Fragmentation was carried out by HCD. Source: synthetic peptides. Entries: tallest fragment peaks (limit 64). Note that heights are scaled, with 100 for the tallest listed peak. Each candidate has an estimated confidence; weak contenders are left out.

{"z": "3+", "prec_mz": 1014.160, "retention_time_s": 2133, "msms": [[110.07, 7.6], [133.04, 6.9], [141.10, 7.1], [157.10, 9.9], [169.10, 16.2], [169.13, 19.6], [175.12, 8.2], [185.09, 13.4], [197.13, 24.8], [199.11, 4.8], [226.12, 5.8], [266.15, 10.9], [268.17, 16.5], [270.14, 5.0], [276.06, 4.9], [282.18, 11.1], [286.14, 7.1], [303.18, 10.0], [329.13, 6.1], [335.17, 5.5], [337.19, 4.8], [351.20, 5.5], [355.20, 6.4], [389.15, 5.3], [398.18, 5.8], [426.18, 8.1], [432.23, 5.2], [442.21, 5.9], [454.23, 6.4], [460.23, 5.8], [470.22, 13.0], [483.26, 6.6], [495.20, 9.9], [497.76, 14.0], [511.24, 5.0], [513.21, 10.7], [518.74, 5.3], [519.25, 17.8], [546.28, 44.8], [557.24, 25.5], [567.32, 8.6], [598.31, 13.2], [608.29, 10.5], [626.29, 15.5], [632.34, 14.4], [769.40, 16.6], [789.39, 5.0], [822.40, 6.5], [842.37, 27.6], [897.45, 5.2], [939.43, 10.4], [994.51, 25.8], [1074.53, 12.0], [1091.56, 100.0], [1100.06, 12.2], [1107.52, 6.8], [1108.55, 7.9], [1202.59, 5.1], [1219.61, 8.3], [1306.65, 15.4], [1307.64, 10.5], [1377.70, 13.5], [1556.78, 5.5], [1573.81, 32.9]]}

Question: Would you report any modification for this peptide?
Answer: Yes, the following: carbamidomethylation on C7 and carbamidomethylation on C12.

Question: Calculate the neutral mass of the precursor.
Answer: Evaluating 3 × (m/z − 1.00728) gives 3039.458 Da.

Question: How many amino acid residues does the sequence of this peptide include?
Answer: 29 residues in total.

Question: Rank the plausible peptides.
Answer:
* SPTPALC(+57.02)DPPAC(+57.02)SLPVASQPPQHLSEAGR: 0.99

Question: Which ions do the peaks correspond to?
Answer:
110.07,Imm-H
133.04,Imm-C(cam)
141.10,internal-PA-CO
157.10,a(2)
169.10,internal-PA
169.13,internal-PV-CO
175.12,y(1)
185.09,b(2)
197.13,internal-PV
199.11,internal-PT
226.12,internal-QP
266.15,internal-PPA
268.17,internal-PVA
270.14,internal-TPA
276.06,internal-C(+57.02)D
282.18,internal-PAL
286.14,b(3)
303.18,y(3)
329.13,internal-PAC(+57.02)
355.20,internal-PVAS
389.15,internal-LC(+57.02)D
426.18,internal-PPAC(+57.02)
432.23,y(4)
442.21,internal-PALC(+57.02)
454.23,b(5)
460.23,internal-PPQH
483.26,internal-PVASQ
497.76,y(9)++
513.21,internal-PPAC(+57.02)S
519.25,y(5)
546.28,y(10)++
557.24,internal-PALC(+57.02)D
567.32,b(6)
626.29,internal-PPAC(+57.02)SL
632.34,y(6)
769.40,y(7)
842.37,b(8)
897.45,y(8)
939.43,b(9)
994.51,y(9)
1074.53,y(10)-NH3
1091.56,y(10)
1100.06,y(21)++
1107.52,b(11)
1202.59,y(11)-NH3
1219.61,y(11)
1306.65,y(12)
1377.70,y(13)
1556.78,y(15)-NH3
1573.81,y(15)

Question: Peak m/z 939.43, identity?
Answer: You are looking at b(9) at m/z 939.43, which corresponds to the first 9 residues (SPTPALCDP), charge 1+.

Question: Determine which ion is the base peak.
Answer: m/z 1091.56 is due to y(10), that is, the last 10 residues (PPQHLSEAGR), charge 1+.

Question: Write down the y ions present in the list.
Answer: y1, y3, y4, y5, y6, y7, y8, y9, y10, y11, y12, y13, y15 and y21.